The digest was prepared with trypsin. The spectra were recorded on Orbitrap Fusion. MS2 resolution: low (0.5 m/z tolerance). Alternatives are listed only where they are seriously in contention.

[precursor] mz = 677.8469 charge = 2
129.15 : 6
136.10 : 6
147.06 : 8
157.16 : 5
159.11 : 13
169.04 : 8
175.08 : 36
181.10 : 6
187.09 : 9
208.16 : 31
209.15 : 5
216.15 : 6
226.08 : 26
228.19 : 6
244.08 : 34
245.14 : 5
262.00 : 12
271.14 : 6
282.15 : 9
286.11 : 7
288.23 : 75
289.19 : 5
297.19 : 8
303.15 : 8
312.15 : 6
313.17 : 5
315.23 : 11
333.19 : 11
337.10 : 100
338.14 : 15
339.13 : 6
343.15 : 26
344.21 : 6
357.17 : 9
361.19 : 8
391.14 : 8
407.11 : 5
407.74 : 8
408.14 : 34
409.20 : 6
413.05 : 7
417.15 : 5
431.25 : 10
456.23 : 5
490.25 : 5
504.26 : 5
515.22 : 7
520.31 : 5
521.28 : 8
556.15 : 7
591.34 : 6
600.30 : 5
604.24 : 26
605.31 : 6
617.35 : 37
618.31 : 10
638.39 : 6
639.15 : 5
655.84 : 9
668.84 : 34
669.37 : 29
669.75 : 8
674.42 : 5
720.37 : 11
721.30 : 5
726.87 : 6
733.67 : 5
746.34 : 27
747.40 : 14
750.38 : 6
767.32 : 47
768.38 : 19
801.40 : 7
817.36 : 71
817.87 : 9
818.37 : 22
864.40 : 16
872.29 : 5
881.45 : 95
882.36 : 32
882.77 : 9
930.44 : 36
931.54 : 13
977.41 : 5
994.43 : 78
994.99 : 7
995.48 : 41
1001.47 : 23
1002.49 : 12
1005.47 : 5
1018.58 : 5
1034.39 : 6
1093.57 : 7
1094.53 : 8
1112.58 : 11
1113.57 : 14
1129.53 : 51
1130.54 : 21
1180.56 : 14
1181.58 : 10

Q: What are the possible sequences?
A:
#1 QPQALAEWQQR (99%)

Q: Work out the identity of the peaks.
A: 175.08 y1 +R; 303.15 y2 +Q; 431.25 y3 +Q; 617.35 y4 +W; 746.34 y5 +E; 817.36 y6 +A; 930.44 y7 +L; 1001.47 y8 +A; 1129.53 y9 +Q; 226.08 b2 +QP; 1180.56 b10; 157.16 y1-H2O; 286.11 y2-NH3; 600.30 y4-NH3; 1112.58 y9-NH3; 208.16 b2-H2O; 337.10 b3-NH3; 407.11 b4-H2O; 408.14 b4-NH3; 520.31 b5-H2O; 521.28 b5-NH3; 591.34 b6-H2O; 720.37 b7-H2O; 1034.39 b9-H2O; 668.84 precursor-H2O^2; 159.11 W immonium; 618.31 y4 iso1; 747.40 y5 iso1; 931.54 y7 iso1; 1002.49 y8 iso1; 1130.54 y9 iso1; 1181.58 b10 iso1

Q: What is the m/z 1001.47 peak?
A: Peak at m/z 1001.47, assigned y8: the last 8 residues (ALAEWQQR), charge 1+.

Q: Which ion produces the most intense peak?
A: m/z 337.10 = b3-NH3; the first 3 residues (QPQ), charge 1+ after loss of ammonia.